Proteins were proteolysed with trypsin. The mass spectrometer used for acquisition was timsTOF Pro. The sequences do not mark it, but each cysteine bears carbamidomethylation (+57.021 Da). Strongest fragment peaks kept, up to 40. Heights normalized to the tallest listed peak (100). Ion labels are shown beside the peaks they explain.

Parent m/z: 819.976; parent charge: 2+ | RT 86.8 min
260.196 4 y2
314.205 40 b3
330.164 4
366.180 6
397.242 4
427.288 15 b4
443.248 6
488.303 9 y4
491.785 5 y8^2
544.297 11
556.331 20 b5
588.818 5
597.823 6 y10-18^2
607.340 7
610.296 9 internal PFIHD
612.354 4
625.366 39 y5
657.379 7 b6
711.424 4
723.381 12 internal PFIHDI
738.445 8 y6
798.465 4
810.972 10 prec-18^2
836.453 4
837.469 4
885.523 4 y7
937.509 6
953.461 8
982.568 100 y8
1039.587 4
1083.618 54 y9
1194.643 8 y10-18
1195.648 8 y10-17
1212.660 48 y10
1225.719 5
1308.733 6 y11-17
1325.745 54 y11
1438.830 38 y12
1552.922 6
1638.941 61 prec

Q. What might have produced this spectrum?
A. SLLIETPFIHDILK
Assignment confidence: 99%
Close rivals: none in contention